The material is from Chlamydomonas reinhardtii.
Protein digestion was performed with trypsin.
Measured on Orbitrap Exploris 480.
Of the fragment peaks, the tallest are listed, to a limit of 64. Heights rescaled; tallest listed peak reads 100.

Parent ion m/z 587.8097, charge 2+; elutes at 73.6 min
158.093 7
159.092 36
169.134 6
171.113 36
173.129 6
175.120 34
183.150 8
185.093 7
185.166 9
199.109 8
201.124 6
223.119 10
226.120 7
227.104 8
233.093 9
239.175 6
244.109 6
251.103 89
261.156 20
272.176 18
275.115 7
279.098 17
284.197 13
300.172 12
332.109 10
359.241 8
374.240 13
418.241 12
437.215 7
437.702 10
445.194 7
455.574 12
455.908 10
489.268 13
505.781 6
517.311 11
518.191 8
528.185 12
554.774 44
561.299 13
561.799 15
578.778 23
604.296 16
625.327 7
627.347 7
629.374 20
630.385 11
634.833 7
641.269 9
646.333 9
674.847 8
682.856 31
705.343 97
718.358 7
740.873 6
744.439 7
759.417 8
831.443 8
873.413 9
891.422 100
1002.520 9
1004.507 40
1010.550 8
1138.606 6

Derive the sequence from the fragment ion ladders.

Neutral mass 1173.605 Da (precursor m/z 587.8097, 2+).

We read the y series from the C-terminus, starting from water plus a proton (19.018):
y2 261.156: +242.138 = a mass that would fit E + L/I, or K + N
y3 374.240: +113.084 = L/I
y4 489.268: +115.028 = D
y5 604.296: +115.028 = D
y6 705.343: +101.047 = T
y7 891.422: +186.079 = W
y8 1004.507: +113.085 = L/I
Step from the last y ion to MH+: 170.11 = a mass that would fit A + V, or G + L/I

b series, read from the N-terminus, starting from a proton (1.007):
b2 171.113: +170.106 = a mass that would fit A + V, or G + L/I
b3 284.197: +113.084 = L/I

Reading, N- to C-terminus: {170.106}LWTDDL{242.138} (unresolved stretches are given as masses). Mass does not tell L from I, so L stands for either.

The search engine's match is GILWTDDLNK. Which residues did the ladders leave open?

The gap of 170.106 is GI, calculated 170.106.
The gap of 242.138 is NK, calculated 242.138.
Whole peptide: calculated 1173.603 Da, measured 1173.605.

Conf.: 0.99
Fragment assignments: 159.09 immonium W | 171.11 b2+ | 261.16 y2+ | 284.20 b3+ | 332.11 int. TDD | 374.24 y3+ | 437.22 y7-H2O++ | 437.70 y7-NH3++ | 445.19 int. TDDL | 489.27 y4+ | 518.19 int. WTDD | 604.30 y5+ | 705.34 y6+ | 873.41 y7-H2O+ | 891.42 y7+ | 1004.51 y8+